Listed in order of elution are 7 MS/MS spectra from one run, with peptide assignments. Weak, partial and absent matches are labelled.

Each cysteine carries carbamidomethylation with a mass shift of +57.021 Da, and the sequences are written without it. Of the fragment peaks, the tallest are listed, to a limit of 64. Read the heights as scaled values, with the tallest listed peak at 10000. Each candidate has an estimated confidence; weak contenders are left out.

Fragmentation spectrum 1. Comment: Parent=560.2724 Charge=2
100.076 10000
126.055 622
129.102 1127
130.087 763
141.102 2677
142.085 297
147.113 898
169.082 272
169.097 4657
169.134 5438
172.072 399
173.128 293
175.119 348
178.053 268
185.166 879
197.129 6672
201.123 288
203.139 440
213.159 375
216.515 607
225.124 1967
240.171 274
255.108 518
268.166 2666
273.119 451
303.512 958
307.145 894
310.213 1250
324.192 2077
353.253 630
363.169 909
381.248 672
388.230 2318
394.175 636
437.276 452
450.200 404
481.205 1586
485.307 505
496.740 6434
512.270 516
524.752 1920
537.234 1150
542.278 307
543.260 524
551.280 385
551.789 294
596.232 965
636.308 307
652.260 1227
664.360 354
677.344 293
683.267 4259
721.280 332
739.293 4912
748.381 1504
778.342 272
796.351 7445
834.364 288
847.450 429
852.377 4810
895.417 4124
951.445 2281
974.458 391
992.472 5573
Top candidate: none found

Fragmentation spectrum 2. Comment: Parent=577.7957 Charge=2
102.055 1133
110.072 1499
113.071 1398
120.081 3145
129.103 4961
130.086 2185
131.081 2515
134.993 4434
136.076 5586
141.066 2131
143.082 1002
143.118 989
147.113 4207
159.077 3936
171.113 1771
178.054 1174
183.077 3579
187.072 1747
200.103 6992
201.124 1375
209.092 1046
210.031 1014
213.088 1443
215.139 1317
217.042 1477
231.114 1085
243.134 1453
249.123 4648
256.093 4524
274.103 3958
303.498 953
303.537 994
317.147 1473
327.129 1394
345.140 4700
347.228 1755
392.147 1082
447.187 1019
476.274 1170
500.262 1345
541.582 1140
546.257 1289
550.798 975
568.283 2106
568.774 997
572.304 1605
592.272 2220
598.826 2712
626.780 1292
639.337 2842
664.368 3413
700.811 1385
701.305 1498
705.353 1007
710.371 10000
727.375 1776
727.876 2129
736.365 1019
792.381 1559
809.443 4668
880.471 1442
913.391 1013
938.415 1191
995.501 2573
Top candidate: GTDAVAYETVK selected as M+1, probability 99%
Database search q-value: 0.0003
Peak annotations:
147.11,y1
347.23,y3
476.27,y4
639.34,y5
710.37,y6
809.44,y7
880.47,y8
995.50,y9
159.08,b2
274.10,b3
345.14,b4
129.10,y1-18
130.09,y1-17
141.07,b2-18
256.09,b3-18
327.13,b4-18
131.08,a2
317.15,a4
568.28,prec-18(2+)
568.77,prec-17(2+)
143.12,internal-AV-28
171.11,internal-AV
187.07,internal-DA
201.12,internal-TV
102.06,imm(E)
136.08,imm(Y)

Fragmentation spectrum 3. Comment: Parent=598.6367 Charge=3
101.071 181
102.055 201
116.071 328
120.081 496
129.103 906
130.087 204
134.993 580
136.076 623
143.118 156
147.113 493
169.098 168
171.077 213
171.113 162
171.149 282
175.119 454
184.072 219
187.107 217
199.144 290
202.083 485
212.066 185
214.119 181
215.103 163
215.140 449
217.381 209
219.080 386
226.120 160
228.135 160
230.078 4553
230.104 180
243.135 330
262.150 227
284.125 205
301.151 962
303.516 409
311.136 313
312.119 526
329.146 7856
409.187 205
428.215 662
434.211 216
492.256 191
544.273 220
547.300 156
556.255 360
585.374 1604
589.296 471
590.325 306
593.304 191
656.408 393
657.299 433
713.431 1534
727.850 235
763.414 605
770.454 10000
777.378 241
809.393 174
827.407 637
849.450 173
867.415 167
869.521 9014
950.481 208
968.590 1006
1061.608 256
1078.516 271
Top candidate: INKPSDDPVGLTFSM(ox)R selected as M+1, probability 80%
Peak annotations:
175.12,y1
409.19,y3
556.26,y4
657.30,y5
827.41,y7
228.14,b2
867.42,b8
434.21,b8(2+)
492.26,y4-64
593.30,y5-64
763.41,y7-64
809.39,y7-18
262.15,b5-17(2+)
727.85,b14-17(2+)
120.08,imm(F)

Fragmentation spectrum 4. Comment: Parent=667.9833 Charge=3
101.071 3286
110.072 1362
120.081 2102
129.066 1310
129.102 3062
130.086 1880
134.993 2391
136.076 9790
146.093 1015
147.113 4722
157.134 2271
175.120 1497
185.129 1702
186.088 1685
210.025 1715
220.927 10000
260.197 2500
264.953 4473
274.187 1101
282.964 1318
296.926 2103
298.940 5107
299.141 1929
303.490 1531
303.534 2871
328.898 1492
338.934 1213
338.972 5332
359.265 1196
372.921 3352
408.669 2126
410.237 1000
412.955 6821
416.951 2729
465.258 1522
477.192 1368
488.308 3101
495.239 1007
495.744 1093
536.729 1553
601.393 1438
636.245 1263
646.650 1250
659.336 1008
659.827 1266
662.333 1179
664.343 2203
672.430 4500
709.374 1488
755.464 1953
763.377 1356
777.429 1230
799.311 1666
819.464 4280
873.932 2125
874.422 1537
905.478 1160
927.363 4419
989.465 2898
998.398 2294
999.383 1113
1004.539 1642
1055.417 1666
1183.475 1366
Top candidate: YYDHGYQAGQM(ox)AVE(me)VLK, probability 55%
Peak annotations:
147.11,y1
260.20,y2
359.27,y3
601.39,y5
672.43,y6
819.46,y7
410.24,y7(2+)
1004.54,y9
636.25,b5
799.31,b6
927.36,b7
998.40,b8
1055.42,b9
1183.48,b10
129.10,y1-18
130.09,y1-17
755.46,y7-64
465.26,y8-18(2+)
299.14,a2
646.65,prec-64(3+)
101.07,imm(Q)
110.07,imm(H)
136.08,imm(Y)

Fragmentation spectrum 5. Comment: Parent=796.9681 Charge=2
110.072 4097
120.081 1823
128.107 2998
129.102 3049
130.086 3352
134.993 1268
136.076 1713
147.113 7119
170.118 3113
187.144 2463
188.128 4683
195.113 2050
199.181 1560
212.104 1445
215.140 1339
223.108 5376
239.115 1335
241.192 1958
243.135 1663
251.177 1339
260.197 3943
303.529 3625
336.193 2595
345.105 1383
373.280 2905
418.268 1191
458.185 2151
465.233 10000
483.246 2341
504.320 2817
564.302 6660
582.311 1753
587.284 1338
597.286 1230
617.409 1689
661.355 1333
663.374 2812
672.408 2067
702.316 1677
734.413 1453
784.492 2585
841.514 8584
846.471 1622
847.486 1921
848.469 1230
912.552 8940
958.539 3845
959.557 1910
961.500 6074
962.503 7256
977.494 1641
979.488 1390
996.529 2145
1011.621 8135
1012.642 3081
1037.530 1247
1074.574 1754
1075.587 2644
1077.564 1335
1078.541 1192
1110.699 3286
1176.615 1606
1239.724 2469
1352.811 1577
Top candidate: (ac)-TPLEVVAGPLGVTGLK, probability 55%
Peak annotations:
147.11,y1
260.20,y2
418.27,y4
784.49,y8
841.51,y9
912.55,y10
1011.62,y11
1110.70,y12
1239.72,y13
1352.81,y14
483.25,b4
582.31,b5
129.10,y1-18
130.09,y1-17
223.11,b2-18
336.19,b3-18
465.23,b4-18
564.30,b5-18
663.37,b6-18
734.41,b7-18
215.14,internal-LE-28
243.14,internal-LE

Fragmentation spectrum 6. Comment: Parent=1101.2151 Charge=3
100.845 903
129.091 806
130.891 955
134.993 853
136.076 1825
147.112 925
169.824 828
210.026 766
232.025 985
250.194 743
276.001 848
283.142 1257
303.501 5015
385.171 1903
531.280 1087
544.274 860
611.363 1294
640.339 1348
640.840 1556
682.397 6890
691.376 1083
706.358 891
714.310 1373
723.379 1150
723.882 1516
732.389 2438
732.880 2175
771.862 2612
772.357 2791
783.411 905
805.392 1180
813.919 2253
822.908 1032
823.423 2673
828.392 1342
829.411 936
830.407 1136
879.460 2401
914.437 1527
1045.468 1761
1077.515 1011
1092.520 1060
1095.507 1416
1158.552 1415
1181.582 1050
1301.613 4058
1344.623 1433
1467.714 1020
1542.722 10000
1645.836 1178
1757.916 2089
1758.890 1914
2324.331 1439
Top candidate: IRNQVAPGTEGGVTTYLPTGEIMSIYDASMK selected as M+2, probability 90%
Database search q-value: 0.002
Peak annotations:
147.11,y1
714.31,y6
914.44,y8
1045.47,y9
1158.55,y10
1344.62,y12
1542.72,y14
771.86,y14(2+)
828.39,y15(2+)
611.36,b5
682.40,b6
640.34,b13(2+)
822.91,b16(2+)
1757.92,b17
879.46,b17(2+)
732.39,b15-18(2+)
732.88,b15-17(2+)
813.92,b16-18(2+)
385.17,internal-PGTE
136.08,imm(Y)
640.84,b13(2+) iso1
772.36,y14(2+) iso1

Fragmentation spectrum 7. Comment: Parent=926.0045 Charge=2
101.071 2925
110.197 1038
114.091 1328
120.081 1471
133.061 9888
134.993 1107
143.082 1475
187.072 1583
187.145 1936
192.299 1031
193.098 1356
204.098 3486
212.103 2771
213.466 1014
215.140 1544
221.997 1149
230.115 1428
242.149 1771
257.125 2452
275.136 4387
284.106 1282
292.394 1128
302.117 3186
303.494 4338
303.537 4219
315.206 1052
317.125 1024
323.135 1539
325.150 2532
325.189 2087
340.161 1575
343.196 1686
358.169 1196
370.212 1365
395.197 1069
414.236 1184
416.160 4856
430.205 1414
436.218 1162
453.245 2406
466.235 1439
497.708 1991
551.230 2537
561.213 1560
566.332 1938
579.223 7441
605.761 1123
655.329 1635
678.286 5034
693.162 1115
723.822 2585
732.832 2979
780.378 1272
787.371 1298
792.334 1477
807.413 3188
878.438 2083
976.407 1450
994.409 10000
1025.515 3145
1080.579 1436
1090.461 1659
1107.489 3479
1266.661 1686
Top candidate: TLQGALQLFAPMIATM(ox)K selected as M+1, probability 98%
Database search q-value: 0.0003
Peak annotations:
395.20,y3
466.24,y4
807.41,y7
878.44,y8
1025.52,y9
1266.66,y11
215.14,b2
343.20,b3
325.19,b3-18
453.25,b5-18
566.33,b6-18
187.15,a2
315.21,a3
101.07,imm(Q)
120.08,imm(F)

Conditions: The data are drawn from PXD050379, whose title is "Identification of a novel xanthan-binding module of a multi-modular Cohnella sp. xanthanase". The sample was taken from Cohnella sp. The sample: strain: 56 VKM B-36720; genome: JAZDQE000000000; material: culture supernatant (secretome); extract: in-gel tryptic digest. enzyme=trypsin. Instrument used: Q Exactive HF. Fragmentation used: HCD.